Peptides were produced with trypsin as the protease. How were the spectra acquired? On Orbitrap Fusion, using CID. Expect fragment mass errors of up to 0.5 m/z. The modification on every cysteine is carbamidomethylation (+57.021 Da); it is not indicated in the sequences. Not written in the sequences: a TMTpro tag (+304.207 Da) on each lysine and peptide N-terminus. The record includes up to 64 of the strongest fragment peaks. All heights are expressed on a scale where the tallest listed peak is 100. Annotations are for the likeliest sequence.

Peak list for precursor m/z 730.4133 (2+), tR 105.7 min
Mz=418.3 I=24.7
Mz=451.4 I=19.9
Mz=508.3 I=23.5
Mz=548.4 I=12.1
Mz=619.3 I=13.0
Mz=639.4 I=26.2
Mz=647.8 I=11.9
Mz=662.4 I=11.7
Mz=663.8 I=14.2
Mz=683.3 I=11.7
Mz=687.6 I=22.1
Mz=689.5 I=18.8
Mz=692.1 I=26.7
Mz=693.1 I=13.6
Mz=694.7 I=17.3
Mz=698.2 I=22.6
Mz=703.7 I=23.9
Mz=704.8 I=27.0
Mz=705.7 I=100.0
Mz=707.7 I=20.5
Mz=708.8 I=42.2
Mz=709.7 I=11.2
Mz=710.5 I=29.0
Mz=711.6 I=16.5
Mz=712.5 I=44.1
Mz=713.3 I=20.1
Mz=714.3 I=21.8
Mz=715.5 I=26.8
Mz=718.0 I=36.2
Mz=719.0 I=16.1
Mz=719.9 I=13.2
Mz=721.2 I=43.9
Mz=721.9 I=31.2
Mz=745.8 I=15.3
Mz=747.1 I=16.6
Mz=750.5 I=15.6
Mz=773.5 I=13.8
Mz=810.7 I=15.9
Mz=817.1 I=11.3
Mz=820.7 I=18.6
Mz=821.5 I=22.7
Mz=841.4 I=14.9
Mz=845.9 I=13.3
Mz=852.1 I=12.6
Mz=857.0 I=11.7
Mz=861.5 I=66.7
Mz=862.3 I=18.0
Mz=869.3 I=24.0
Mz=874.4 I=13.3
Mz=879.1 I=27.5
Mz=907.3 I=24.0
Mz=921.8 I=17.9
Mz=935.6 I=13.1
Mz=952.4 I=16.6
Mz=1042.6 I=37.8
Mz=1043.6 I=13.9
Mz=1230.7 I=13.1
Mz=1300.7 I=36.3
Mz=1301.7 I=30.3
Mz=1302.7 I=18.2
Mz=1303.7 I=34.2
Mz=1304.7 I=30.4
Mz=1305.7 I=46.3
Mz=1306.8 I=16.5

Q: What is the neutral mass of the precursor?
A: 1458.812 Da, where the mass equals 2 times (m/z − 1.00728).

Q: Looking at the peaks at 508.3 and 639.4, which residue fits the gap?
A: The distance between the peaks is 131.1, which fits the residue mass of methionine (M), 131.0.

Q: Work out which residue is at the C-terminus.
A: That is lysine (K).

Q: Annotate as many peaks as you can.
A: {"451.4": "y1 +K", "508.3": "y2 +G", "639.4": "y3 +M", "710.5": "y4 +A", "841.4": "y5 +M", "1042.6": "y7 +SN", "418.3": "b1 +L", "619.3": "b3 +SN", "750.5": "b4 +M", "821.5": "b5 +A", "935.6": "b6-NH3", "721.2": "precursor-H2O^2", "711.6": "y4 13C", "1043.6": "y7 13C"}

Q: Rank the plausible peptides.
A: LSNMAMGK
Conf.: 99%

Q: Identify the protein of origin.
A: ATP-binding cassette sub-family C member 4 (ABCC4, O15439), residues 181 to 188.

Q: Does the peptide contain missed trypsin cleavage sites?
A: Count: 0.